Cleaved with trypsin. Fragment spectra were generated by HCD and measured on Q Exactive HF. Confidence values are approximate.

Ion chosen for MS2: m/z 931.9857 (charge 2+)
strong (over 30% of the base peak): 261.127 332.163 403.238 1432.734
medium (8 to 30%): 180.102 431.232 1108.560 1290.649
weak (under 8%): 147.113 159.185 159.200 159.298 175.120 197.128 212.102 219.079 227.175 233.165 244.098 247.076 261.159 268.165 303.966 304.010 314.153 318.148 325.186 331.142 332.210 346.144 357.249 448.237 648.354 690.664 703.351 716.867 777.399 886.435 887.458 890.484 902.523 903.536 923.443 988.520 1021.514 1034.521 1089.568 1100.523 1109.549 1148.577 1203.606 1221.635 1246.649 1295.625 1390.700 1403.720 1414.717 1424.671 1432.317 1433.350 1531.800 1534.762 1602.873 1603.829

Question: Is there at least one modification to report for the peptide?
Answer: Yes, this peptide has oxidation on M2.

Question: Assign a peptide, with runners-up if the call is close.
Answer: {"LM[Oxidation]AVPNLSMLETVDSVK": "firm"}

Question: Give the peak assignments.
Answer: 147.113: y(1), 197.128: b(2)-CH4SO, 212.102: internal PN, 219.079: internal M[Oxidation]A, 261.127: b(2), 268.165: b(3)-CH4SO, 314.153: b(3)-H2O, 318.148: internal M[Oxidation]AV, 325.186: internal PNL, 332.163: b(3), 403.238: a(4), 431.232: b(4), 448.237: y(4), 648.354: y(6), 716.867: y(13)++, 777.399: y(7), 890.484: y(8), 1021.514: y(9), 1108.560: y(10), 1221.635: y(11), 1414.717: y(13)-H2O, 1432.734: y(13), 1531.800: y(14)
Likely co-fragmented peptide: AVC[Carbamidomethyl]MLSNTTAIAEAWAR/2 at m/z 932.95, with 175.120: y(1), 331.142: b(3), 703.351: y(6), 988.520: y(9), 1089.568: y(10), 1203.606: y(11), 1290.649: y(12), 1403.720: y(13), 1534.762: y(14)